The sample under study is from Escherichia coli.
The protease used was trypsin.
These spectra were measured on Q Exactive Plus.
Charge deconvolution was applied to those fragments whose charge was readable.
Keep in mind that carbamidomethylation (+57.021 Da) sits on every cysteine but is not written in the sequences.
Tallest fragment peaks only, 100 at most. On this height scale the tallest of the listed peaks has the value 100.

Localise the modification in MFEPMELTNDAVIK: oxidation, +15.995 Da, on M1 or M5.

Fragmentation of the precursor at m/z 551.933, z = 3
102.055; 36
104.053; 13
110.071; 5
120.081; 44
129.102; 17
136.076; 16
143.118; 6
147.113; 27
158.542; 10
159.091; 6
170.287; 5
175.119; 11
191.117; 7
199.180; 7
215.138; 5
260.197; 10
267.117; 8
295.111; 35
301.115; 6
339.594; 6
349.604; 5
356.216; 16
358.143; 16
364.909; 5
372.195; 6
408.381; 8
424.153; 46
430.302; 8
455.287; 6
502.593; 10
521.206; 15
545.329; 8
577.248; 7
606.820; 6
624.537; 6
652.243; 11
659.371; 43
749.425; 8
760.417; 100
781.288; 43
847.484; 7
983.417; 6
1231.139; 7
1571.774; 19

Answer: M1 (M[Oxidation]FEPMELTNDAVIK). The site that agrees with b2 at 295.111, b3 at 424.153 and b4 at 521.206 is M1 and not M5.

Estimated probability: 99%
Matched peaks:
102.055	Imm-E
104.053	Imm-M
120.081	Imm-F
129.102	y1-H2O
147.113	y1
215.138	int. LT
260.197	y2
267.117	a2
295.111	b2
301.115	int. NDA
358.143	int. EPM
372.195	y7-NH3++
424.153	b3
430.302	y4
521.206	b4
545.329	y5
606.820	y11-H2O++
652.243	b5
659.371	y6
760.417	y7
781.288	b6